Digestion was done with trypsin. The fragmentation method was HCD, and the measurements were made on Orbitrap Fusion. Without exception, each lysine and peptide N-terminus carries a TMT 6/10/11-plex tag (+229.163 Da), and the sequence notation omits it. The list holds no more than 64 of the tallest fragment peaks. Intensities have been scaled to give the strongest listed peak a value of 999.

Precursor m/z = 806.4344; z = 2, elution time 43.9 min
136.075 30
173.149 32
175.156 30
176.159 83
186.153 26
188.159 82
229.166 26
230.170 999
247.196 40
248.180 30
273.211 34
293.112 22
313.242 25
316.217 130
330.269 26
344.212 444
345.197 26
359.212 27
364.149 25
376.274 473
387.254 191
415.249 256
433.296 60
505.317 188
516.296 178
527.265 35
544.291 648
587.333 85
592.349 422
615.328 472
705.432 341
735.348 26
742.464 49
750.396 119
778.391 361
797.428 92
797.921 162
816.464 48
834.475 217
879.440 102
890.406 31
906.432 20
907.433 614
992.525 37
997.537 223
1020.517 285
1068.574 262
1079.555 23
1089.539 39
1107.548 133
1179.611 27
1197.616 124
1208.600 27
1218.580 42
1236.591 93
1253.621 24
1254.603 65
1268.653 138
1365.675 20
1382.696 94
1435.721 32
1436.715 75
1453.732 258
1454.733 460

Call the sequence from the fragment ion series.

A precursor at m/z 806.4344 with charge 2+ means a neutral mass of 1610.854 Da.

y series, read from the C-terminus, starting from water plus a proton (19.018):
y1 376.274: +357.256 = K(+229.16)
y2 505.317: +129.043 = E
y3 592.349: +87.032 = S
y4 705.432: +113.083 = L/I
y5 834.475: +129.043 = E
y6 997.537: +163.062 = Y
y7 1068.574: +71.037 = A
y8 1197.616: +129.042 = E
y9 1268.653: +71.037 = A
Intact peptide (MH+) less the final y ion: 343.21 = N with the terminal +229.16

b ladder from the N-terminus, baseline proton = 1.007:
b1 344.212: +343.205 = N with the terminal +229.16
b2 415.249: +71.037 = A
b3 544.291: +129.042 = E
b4 615.328: +71.037 = A
b5 778.391: +163.063 = Y
b6 907.433: +129.042 = E
b7 1020.517: +113.084 = L/I
b8 1107.548: +87.031 = S
b9 1236.591: +129.043 = E
MH+ less water exceeds the last b ion by 357.26, corresponding to K(+229.16)

The spectrum matches NAEAYELSEK, whose calculated mass is 1610.856 Da. The masses do not tell L from I, so that choice is not read from the ladders.

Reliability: 99%
Peaks accounted for: [(376.274, "y1"), (505.317, "y2"), (592.349, "y3"), (705.432, "y4"), (834.475, "y5"), (997.537, "y6"), (1068.574, "y7"), (1197.616, "y8"), (1268.653, "y9"), (344.212, "b1"), (415.249, "b2"), (544.291, "b3"), (615.328, "b4"), (778.391, "b5"), (907.433, "b6"), (1020.517, "b7"), (1107.548, "b8"), (1236.591, "b9"), (816.464, "y5-H2O"), (1179.611, "y8-H2O"), (527.265, "b3-NH3"), (890.406, "b6-NH3"), (1089.539, "b8-H2O"), (1218.580, "b9-H2O"), (316.217, "a1"), (387.254, "a2"), (516.296, "a3"), (587.333, "a4"), (750.396, "a5"), (879.440, "a6"), (992.525, "a7"), (1079.555, "a8"), (1208.600, "a9"), (797.428, "precursor-H2O 2+"), (797.921, "precursor-NH3 2+"), (293.112, "YE internal"), (364.149, "EAY internal"), (136.075, "imm Y"), (230.170, "intact tag")]